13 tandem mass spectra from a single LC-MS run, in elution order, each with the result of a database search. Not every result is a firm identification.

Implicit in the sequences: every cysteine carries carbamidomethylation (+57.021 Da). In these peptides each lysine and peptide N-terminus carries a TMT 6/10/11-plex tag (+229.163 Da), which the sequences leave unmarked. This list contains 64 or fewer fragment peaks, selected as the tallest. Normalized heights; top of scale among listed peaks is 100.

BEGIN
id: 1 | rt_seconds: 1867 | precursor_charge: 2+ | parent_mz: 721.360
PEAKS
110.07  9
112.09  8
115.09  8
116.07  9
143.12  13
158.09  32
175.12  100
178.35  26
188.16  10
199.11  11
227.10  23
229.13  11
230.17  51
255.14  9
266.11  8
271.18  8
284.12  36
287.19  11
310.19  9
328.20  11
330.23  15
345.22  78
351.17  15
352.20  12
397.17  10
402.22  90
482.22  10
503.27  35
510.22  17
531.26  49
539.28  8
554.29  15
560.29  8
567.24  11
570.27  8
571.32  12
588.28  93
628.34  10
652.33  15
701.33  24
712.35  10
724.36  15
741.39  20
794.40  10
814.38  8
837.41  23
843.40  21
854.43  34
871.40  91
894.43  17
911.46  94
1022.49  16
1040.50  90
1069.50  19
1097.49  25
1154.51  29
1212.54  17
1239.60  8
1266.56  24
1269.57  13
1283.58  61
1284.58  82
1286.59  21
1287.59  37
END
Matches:
1) GDEGP(ox)P(ox)GPEGLR [90%]
Organism: Mus musculus
Marked peaks: 112.09 is R-NH3 immonium, 158.09 is y1-NH3+, 175.12 is y1+, 199.11 is internal-P(ox)P(ox)-CO, 227.10 is internal-P(ox)P(ox), 230.17 is intact tag, 271.18 is y2-NH3+, 284.12 is internal-GP(ox)P(ox), 287.19 is b1+, 328.20 is y3-NH3+, 345.22 is y3+, 397.17 is internal-P(ox)GPE, 402.22 is b2+, 503.27 is a3+, 510.22 is internal-P(ox)P(ox)GPE, 531.26 is b3+, 554.29 is y5-NH3+, 560.29 is a4+, 567.24 is internal-P(ox)P(ox)GPEG, 570.27 is b4-H2O+, 571.32 is y5+, 588.28 is b4+, 628.34 is y6+, 701.33 is b5+, 712.35 is p-H2O++, 724.36 is y7-NH3+, 741.39 is y7+, 814.38 is b6+, 837.41 is y8-NH3+, 843.40 is a7+, 854.43 is y8+, 871.40 is b7+, 894.43 is y9-NH3+, 911.46 is y9+, 1022.49 is y10-H2O+, 1040.50 is y10+, 1069.50 is a9+, 1097.49 is b9+, 1154.51 is b10+

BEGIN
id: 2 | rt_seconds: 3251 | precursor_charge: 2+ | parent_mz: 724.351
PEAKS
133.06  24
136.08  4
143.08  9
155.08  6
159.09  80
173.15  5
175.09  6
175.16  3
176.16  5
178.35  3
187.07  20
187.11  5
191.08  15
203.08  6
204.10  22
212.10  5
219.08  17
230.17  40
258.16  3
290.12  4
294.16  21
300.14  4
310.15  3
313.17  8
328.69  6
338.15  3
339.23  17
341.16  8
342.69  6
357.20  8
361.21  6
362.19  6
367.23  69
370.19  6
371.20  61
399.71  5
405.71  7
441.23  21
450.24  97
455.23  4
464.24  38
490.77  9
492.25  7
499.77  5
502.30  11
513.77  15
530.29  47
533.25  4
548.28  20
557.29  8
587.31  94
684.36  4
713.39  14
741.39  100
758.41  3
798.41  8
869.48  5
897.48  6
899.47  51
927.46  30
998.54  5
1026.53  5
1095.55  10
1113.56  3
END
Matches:
1) HYGPGWVSMAN [99%]
Cleavage: one end was not made by the enzyme
Marked peaks: 133.06 is y1+, 136.08 is Y immonium, 155.08 is internal-GP, 159.09 is W immonium, 175.09 is internal-MA-CO, 187.07 is y2-NH3+, 187.11 is internal-VS, 191.08 is internal-SM-CO, 203.08 is internal-MA, 204.10 is y2+, 212.10 is internal-GPG, 219.08 is internal-SM, 230.17 is intact tag, 290.12 is internal-SMA, 339.23 is a1+, 341.16 is internal-PGW, 362.19 is b5-H2O++, 367.23 is b1+, 371.20 is b5++, 455.23 is b6-H2O++, 464.24 is b6++, 502.30 is a2+, 513.77 is b7++, 530.29 is b2+, 548.28 is b8-H2O++, 557.29 is b8++, 587.31 is b3+, 684.36 is b4+, 713.39 is a5+, 741.39 is b5+, 899.47 is a6+, 927.46 is b6+, 998.54 is a7+, 1026.53 is b7+, 1095.55 is b8-H2O+, 1113.56 is b8+

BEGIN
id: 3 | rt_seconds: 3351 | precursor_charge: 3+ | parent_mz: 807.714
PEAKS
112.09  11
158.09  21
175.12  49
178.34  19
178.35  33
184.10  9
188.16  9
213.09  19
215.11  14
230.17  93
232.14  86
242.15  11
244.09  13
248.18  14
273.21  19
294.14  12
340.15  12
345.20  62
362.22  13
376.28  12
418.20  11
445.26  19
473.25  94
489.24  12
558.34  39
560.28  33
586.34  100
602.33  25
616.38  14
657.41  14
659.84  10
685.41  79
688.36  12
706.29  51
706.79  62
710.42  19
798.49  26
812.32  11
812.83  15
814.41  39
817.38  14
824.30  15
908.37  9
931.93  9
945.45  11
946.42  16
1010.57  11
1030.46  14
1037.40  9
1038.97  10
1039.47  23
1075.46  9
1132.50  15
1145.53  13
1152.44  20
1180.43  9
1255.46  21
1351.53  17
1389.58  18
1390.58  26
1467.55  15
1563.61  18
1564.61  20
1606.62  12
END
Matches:
1) DQLVIPDGQEEEQEAAGEGR + a sodium ion in place of a proton (+21.982 Da) (site open) [90%]
Organism: Homo sapiens
Marked peaks: 112.09 is R-NH3 immonium, 158.09 is y1-NH3+, 175.12 is y1+, 213.09 is internal-PD, 215.11 is y2-NH3+, 230.17 is intact tag, 232.14 is y2+, 242.15 is internal-QL, 244.09 is internal-GEG, 345.20 is b1+, 418.20 is y4+, 445.26 is a2+, 473.25 is b2+, 489.24 is y5+, 558.34 is a3+, 560.28 is y6+, 586.34 is b3+, 657.41 is a4+, 685.41 is b4+, 706.29 is y13++, 706.79 is y13++ iso1, 798.49 is b5+, 812.32 is y15++, 812.83 is y15++ iso1, 817.38 is y8+, 946.42 is y9+, 1010.57 is b7+, 1030.46 is y19-NH3++, 1038.97 is y19++, 1039.47 is y19++ iso1, 1075.46 is y10+, 1606.62 is y15-NH3+

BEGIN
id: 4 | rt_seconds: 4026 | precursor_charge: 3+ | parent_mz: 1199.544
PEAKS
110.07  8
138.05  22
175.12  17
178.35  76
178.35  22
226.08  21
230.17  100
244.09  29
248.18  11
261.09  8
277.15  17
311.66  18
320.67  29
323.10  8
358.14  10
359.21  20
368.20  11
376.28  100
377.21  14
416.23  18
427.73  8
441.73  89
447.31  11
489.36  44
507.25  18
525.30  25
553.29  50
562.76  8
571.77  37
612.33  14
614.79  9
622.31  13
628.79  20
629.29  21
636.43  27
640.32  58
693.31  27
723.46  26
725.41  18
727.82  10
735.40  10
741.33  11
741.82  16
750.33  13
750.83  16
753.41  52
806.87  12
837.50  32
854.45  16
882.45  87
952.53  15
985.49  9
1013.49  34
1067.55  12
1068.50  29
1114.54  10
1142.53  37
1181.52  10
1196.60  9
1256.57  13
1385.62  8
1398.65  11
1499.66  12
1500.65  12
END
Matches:
1) EGHSLEMENENLVEN(deam)GADSDEDDNSFLK [85%]
2) EGHSLEMENENLVENGADSDEDDNSFLK with an M+1 precursor [5%]
Organism: Homo sapiens
Marked peaks for the leading candidate: 110.07 is H immonium, 226.08 is internal-EN-H2O, 230.17 is intact tag, 244.09 is internal-EN, 261.09 is internal-EM, 277.15 is b3++, 311.66 is b4-H2O++, 320.67 is b4++, 358.14 is internal-NEN, 359.21 is b1+, 368.20 is b5-H2O++, 376.28 is y1+, 377.21 is b5++, 416.23 is b2+, 441.73 is b6++, 489.36 is y2+, 507.25 is b7++, 525.30 is a3+, 553.29 is b3+, 562.76 is b8-H2O++, 571.77 is b8++, 612.33 is a4+, 622.31 is b4-H2O+, 628.79 is b9++, 629.29 is b9++ iso1, 636.43 is y3+, 640.32 is b4+, 693.31 is b10++, 723.46 is y4+, 725.41 is a5+, 735.40 is b5-H2O+, 741.33 is b11-H2O++, 741.82 is b11-NH3++, 750.33 is b11++, 750.83 is b11++ iso1, 753.41 is b5+, 806.87 is b12++, 837.50 is y5+, 854.45 is a6+, 882.45 is b6+, 952.53 is y6+, 985.49 is a7+, 1013.49 is b7+, 1067.55 is y7+, 1114.54 is a8+, 1142.53 is b8+, 1196.60 is y8+, 1256.57 is b9+, 1385.62 is b10+, 1398.65 is y10+, 1499.66 is b11+, 1500.65 is b11+ iso1

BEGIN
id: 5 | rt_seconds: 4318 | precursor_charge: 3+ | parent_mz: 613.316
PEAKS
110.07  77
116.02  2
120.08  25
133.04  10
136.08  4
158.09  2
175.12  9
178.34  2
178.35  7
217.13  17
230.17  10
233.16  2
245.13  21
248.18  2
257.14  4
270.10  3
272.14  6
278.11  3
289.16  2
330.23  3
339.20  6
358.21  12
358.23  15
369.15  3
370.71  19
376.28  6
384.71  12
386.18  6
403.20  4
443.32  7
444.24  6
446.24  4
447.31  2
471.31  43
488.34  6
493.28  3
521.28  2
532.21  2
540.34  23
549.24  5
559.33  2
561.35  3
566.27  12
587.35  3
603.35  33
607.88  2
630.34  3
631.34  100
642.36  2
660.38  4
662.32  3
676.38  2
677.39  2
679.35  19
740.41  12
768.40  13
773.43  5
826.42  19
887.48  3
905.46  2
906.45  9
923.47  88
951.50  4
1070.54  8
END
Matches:
1) GALCHFPFLYNNR [99%]
Organism: Mus musculus
Cleavage: one end was not made by the enzyme
Marked peaks: 110.07 is H immonium, 120.08 is F immonium, 133.04 is C(cam) immonium, 136.08 is Y immonium, 158.09 is y1-NH3+, 175.12 is y1+, 217.13 is internal-FP-CO, 230.17 is intact tag, 245.13 is internal-FP, 272.14 is y2-NH3+, 278.11 is internal-YN, 289.16 is y2+, 330.23 is a2+, 358.21 is internal-PFL, 358.23 is b2+, 384.71 is b5++, 386.18 is y3-NH3+, 403.20 is y3+, 443.32 is a3+, 471.31 is b3+, 521.28 is internal-PFLY, 549.24 is y4-NH3+, 566.27 is y4+, 603.35 is a4+, 631.34 is b4+, 662.32 is y5-NH3+, 679.35 is y5+, 740.41 is a5+, 768.40 is b5+, 826.42 is y6+, 906.45 is y7-NH3+, 923.47 is y7+, 1070.54 is y8+

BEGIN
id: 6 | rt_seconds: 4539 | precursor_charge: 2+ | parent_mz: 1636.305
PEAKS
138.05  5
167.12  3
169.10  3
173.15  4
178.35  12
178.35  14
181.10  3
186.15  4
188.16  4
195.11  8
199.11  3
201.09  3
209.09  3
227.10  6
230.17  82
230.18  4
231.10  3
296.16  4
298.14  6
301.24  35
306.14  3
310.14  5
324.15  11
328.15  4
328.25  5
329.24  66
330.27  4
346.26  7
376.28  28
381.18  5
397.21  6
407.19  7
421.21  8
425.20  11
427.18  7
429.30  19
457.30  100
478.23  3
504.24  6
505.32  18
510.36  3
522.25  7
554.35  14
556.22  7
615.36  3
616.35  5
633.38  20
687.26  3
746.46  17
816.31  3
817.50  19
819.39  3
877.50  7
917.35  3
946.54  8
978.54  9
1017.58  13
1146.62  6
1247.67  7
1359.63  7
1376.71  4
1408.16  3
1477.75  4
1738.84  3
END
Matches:
1) VQPPPETPAEEEMETETEAEALQEK with an M+1 precursor [99%]
Organism: Homo sapiens
Marked peaks: 167.12 is internal-PP-CO, 169.10 is internal-PA, 181.10 is internal-TP-H2O, 195.11 is internal-PP, 199.11 is internal-TP, 201.09 is internal-AE, 209.09 is internal-PE-H2O, 227.10 is internal-PE, 230.17 is intact tag, 231.10 is internal-ET, 298.14 is internal-PAE, 301.24 is a1+, 306.14 is internal-PPE-H2O, 310.14 is internal-PET-H2O, 324.15 is internal-PPE, 328.15 is internal-PET, 329.24 is b1+, 376.28 is y1+, 421.21 is internal-PPPE, 425.20 is internal-PPET, 427.18 is internal-PAEE, 429.30 is a2+, 457.30 is b2+, 505.32 is y2+, 522.25 is internal-PPPET, 554.35 is b3+, 556.22 is internal-PAEEE, 615.36 is y3-H2O+, 616.35 is y3-NH3+, 633.38 is y3+, 687.26 is internal-PAEEEM, 746.46 is y4+, 817.50 is y5+, 877.50 is b6+, 946.54 is y6+, 978.54 is b7+, 1017.58 is y7+, 1247.67 is y9+, 1376.71 is y10+, 1477.75 is y11+

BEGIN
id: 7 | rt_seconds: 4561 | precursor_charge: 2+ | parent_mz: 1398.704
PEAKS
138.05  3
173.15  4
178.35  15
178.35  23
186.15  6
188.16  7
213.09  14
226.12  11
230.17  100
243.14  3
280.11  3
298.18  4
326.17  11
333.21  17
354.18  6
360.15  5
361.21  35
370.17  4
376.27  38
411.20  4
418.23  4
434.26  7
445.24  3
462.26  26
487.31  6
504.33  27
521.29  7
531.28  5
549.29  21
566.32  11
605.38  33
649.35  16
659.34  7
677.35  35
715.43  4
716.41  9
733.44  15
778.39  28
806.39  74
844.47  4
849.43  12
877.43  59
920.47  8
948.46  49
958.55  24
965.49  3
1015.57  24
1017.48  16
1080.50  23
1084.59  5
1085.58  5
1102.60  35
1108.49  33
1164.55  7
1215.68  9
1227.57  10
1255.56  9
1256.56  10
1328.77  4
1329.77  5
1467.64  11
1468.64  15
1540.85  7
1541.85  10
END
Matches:
1) MTSQEAACFPDIISGPQQTQK with an M+1 precursor [99%]
Marked peaks: 213.09 is internal-PD, 226.12 is internal-PQ, 230.17 is intact tag, 326.17 is internal-PDI, 333.21 is a1+, 354.18 is internal-PQQ, 360.15 is internal-FPD, 361.21 is b1+, 370.17 is internal-SGPQ, 376.27 is y1+, 411.20 is internal-GPQQ, 434.26 is a2+, 462.26 is b2+, 487.31 is y2-NH3+, 504.33 is y2+, 521.29 is a3+, 531.28 is b3-H2O+, 549.29 is b3+, 605.38 is y3+, 649.35 is a4+, 659.34 is b4-H2O+, 677.35 is b4+, 715.43 is y4-H2O+, 716.41 is y4-NH3+, 733.44 is y4+, 778.39 is a5+, 806.39 is b5+, 844.47 is y13++, 849.43 is a6+, 877.43 is b6+, 920.47 is a7+, 948.46 is b7+, 958.55 is y6+, 1015.57 is y7+, 1080.50 is a8+, 1084.59 is y8-H2O+, 1085.58 is y8-NH3+, 1102.60 is y8+, 1108.49 is b8+, 1215.68 is y9+, 1227.57 is a9+, 1255.56 is b9+, 1256.56 is b9+ iso1, 1328.77 is y10+, 1329.77 is y10+ iso1, 1467.64 is b11+, 1468.64 is b11+ iso1, 1540.85 is y12+, 1541.85 is y12+ iso1

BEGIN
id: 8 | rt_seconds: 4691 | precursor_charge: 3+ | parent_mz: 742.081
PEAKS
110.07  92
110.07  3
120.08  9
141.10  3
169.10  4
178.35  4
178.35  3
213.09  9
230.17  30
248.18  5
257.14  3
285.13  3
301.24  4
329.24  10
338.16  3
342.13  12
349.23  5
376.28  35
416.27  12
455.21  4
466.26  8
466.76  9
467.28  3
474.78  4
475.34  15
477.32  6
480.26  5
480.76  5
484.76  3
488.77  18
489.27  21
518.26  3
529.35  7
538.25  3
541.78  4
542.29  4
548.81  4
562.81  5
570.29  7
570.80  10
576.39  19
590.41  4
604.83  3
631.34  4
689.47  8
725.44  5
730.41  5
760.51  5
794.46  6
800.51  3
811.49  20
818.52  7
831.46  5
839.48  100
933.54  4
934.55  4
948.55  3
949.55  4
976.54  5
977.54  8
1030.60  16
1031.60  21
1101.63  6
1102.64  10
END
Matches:
1) VSLD(-h2o)VNHFAPDELTVK [85%]
2) anything else [15%]
Marked peaks: 110.07 is H immonium, 120.08 is F immonium, 141.10 is internal-AP-CO, 169.10 is internal-AP, 213.09 is internal-PD, 230.17 is intact tag, 257.14 is internal-HF-CO, 285.13 is internal-HF, 301.24 is a1+, 329.24 is b1+, 342.13 is internal-PDE, 376.28 is y1+, 416.27 is b2+, 455.21 is internal-PDEL, 467.28 is y6++, 475.34 is y2+, 480.26 is b7-NH3++, 480.76 is b7-NH3++ iso1, 488.77 is b7++, 489.27 is b7++ iso1, 529.35 is b3+, 576.39 is y3+, 689.47 is y4+, 725.44 is b5+, 800.51 is y5-H2O+, 811.49 is a6+, 818.52 is y5+, 839.48 is b6+, 933.54 is y6+, 934.55 is y6+ iso1, 948.55 is a7+, 976.54 is b7+, 1030.60 is y7+, 1101.63 is y8+

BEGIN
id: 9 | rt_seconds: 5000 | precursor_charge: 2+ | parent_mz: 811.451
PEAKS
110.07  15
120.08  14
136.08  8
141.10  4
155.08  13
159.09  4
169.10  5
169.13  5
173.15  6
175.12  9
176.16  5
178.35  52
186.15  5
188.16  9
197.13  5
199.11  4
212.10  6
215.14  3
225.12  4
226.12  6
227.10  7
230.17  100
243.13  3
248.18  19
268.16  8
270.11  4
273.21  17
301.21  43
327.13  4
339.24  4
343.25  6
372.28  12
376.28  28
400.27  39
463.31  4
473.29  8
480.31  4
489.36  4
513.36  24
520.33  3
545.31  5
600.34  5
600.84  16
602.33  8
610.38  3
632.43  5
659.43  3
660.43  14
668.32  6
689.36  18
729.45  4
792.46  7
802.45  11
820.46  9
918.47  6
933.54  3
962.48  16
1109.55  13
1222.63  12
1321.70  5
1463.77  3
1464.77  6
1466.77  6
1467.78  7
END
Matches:
1) AVLFCLSED(-h2o)K [90%]
Marked peaks: 120.08 is F immonium, 230.17 is intact tag, 273.21 is a1+, 301.21 is b1+, 372.28 is a2+, 376.28 is y1+, 400.27 is b2+, 473.29 is y2+, 513.36 is b3+, 602.33 is y3+, 632.43 is a4+, 660.43 is b4+, 689.36 is y4+, 792.46 is a5+, 802.45 is y5+, 820.46 is b5+, 933.54 is b6+, 962.48 is y6+, 1109.55 is y7+, 1222.63 is y8+, 1321.70 is y9+

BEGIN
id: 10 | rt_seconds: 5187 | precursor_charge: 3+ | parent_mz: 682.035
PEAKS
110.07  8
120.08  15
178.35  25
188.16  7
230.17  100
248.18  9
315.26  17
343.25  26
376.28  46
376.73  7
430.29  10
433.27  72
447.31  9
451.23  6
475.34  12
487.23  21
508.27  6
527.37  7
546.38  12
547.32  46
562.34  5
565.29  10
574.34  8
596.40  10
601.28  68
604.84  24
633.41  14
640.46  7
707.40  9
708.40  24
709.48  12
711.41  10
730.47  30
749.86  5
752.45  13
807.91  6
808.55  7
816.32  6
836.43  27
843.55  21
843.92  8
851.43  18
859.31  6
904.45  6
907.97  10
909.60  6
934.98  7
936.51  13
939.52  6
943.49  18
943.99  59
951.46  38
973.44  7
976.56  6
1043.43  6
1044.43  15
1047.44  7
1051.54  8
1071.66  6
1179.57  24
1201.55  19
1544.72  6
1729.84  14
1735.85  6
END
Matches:
1) LSSGFDDIDLPSAVK + a sodium ion in place of a proton (+21.982 Da) (site open) [90%]
Marked peaks: 120.08 is F immonium, 230.17 is intact tag, 315.26 is a1+, 343.25 is b1+, 376.28 is y1+, 430.29 is b2+, 475.34 is y2+, 546.38 is y3+, 547.32 is y8++, 574.34 is b4+, 604.84 is y9++, 633.41 is y4+, 730.47 is y5+, 807.91 is y13++, 836.43 is b6+, 843.55 is y6+, 851.43 is y14++, 951.46 is b7+, 1201.55 is b9+

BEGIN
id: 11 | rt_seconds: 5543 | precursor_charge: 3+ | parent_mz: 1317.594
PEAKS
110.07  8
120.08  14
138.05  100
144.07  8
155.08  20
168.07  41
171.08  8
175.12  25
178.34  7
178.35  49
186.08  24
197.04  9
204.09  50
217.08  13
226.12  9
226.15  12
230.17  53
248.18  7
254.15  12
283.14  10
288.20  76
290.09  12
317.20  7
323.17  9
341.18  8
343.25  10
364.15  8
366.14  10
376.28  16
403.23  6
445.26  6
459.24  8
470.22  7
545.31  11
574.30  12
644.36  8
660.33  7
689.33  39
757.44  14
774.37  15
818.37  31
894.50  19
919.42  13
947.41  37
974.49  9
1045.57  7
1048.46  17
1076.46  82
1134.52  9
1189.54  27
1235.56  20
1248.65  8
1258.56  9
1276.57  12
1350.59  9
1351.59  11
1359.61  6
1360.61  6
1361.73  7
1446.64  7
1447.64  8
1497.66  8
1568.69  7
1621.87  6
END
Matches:
1) SQEDEEEISTSPGVSEFVSDAFDTCSLNQEDLR with an M+1 precursor [99%]
Organism: Mus musculus
Marked peaks: 120.08 is F immonium, 155.08 is internal-PG, 175.12 is y1+, 217.08 is internal-SE, 230.17 is intact tag, 254.15 is internal-PGV, 288.20 is y2+, 317.20 is b1+, 341.18 is internal-SPGV, 364.15 is internal-SEF, 403.23 is y3+, 445.26 is b2+, 470.22 is internal-PGVSE, 574.30 is b3+, 660.33 is y5+, 689.33 is b4+, 774.37 is y6+, 818.37 is b5+, 919.42 is a6+, 947.41 is b6+, 974.49 is y8+, 1048.46 is a7+, 1076.46 is b7+, 1134.52 is y9+, 1189.54 is b8+, 1235.56 is y10+, 1258.56 is b9-H2O+, 1276.57 is b9+, 1350.59 is y11+, 1351.59 is y11+ iso1, 1359.61 is b10-H2O+, 1360.61 is b10-H2O+ iso1, 1446.64 is b11-H2O+, 1447.64 is b11-H2O+ iso1, 1497.66 is y12+, 1568.69 is y13+

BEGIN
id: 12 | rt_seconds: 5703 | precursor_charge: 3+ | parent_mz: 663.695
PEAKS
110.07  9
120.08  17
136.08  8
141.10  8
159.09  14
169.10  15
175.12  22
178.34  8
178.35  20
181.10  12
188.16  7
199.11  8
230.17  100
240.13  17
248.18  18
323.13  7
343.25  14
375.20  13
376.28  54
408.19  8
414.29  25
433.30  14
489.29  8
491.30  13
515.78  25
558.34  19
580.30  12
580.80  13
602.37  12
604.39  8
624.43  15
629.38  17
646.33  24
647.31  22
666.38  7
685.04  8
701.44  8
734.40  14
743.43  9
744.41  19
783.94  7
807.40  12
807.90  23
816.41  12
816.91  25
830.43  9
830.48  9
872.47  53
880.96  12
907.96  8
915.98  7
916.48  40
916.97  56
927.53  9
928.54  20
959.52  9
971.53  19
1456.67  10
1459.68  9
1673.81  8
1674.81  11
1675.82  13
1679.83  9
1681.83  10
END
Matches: unassigned

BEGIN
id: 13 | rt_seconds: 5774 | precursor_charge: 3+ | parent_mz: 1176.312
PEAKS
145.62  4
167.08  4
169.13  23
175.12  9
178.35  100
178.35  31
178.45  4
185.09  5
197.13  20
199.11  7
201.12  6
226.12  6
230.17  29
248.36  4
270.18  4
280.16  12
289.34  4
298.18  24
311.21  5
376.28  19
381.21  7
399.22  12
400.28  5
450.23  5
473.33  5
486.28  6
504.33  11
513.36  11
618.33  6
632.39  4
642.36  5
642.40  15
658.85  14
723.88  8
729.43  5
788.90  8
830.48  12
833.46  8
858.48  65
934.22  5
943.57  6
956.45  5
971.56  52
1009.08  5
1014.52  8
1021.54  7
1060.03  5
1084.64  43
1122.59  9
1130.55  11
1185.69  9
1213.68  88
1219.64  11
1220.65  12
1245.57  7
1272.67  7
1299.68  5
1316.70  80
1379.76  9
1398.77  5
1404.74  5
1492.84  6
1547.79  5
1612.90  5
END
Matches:
1) LGLESEILEPSITPVTSTIPPTSTSNQQK with an M+1 precursor [99%]
Organism: Homo sapiens
Marked peaks: 167.08 is internal-PS-H2O, 169.13 is internal-PV-CO, 185.09 is internal-PS, 197.13 is internal-PV, 199.11 is internal-TP, 201.12 is internal-SI, 230.17 is intact tag, 280.16 is internal-PSI-H2O, 298.18 is internal-PSI, 376.28 is y1+, 399.22 is internal-PSIT, 400.28 is b2+, 504.33 is y2+, 513.36 is b3+, 632.39 is y3+, 642.40 is b4+, 658.85 is y10++, 729.43 is b5+, 830.48 is a6+, 833.46 is y5+, 858.48 is b6+, 943.57 is a7+, 971.56 is b7+, 1021.54 is y7+, 1084.64 is b8+, 1122.59 is y8+, 1185.69 is a9+, 1213.68 is b9+, 1219.64 is y9+, 1220.65 is y9+ iso1, 1299.68 is y10-NH3+, 1316.70 is y10+, 1379.76 is b11-H2O+, 1492.84 is b12-H2O+

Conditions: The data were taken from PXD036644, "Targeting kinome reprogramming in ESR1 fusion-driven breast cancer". The study's record names Homo sapiens and Mus musculus. Experimental condition: material: patient-derived xenograft tumor; clinical group: ER-positive breast cancer; fraction: 04. The protease here was trypsin. Tandem mass spectra were obtained on LTQ Orbitrap by means of HCD fragmentation.